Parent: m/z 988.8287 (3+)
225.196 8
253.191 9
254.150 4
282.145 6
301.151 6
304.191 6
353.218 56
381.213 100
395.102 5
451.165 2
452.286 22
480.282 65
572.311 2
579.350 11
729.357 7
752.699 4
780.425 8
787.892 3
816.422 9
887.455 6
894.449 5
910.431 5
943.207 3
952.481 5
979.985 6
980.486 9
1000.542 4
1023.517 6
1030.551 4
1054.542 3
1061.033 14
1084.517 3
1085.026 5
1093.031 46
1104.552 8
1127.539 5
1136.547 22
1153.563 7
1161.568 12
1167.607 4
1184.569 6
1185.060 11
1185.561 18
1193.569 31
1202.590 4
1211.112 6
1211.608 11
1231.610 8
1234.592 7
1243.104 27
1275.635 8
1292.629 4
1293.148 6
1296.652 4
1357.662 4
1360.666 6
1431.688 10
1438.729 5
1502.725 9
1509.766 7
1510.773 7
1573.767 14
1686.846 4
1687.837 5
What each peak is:
ion	m/z
y8	910.431
y9	1023.517
y11	1231.610
y13	1431.688
y14	1502.725
y15	1573.767
y16	1686.846
y17 2+	894.449
y19 2+	979.985
y21 2+	1093.031
y22 2+	1136.547
y23 2+	1193.569
y24 2+	1243.104
y25 2+	1292.629
b3	282.145
b4	381.213
b5	480.282
b6	579.350
b8	780.425
b24 2+	1202.590
y10-CH4SO	1030.551
y11-CH4SO	1167.607
y12-CH4SO	1296.652
y14-CH4SO	1438.729
y15-CH4SO	1509.766
y21-CH4SO 2+	1061.033
y21-NH3 2+	1084.517
y22-CH4SO 2+	1104.552
y22-H2O 2+	1127.539
y23-CH4SO 2+	1161.568
y23-H2O 2+	1184.569
y23-NH3 2+	1185.060
y24-CH4SO 2+	1211.112
y24-NH3 2+	1234.592
b22-H2O 2+	1054.542
a3	254.150
a4	353.218
a5	452.286
VNS internal	301.151
y19 2+ isotope	980.486
y21-NH3 2+ isotope	1085.026
y23-NH3 2+ isotope	1185.561
y24-CH4SO 2+ isotope	1211.608
y15-CH4SO isotope	1510.773
y16 isotope	1687.837
Best match: (pyro)-QGIVVVNSPEGNTIAAAEHALAM(ox)MMALAR - 45%; else (pyro)-QGIVVVNSPEGNTIAAAEHALAMM(ox)MALAR - 35%; else (pyro)-QGIVVVNSPEGNTIAAAEHALAMMM(ox)ALAR - 15%
The peaks do not settle the modification site.
Measured neutral mass: 2963.464 Da

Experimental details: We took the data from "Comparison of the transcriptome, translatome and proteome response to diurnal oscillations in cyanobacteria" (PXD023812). The specimen is from Synechocystis sp. PCC 6803 substr. GT-I. The proteins were cleaved with trypsin. Fragment spectra were generated by HCD and measured on Q Exactive HF.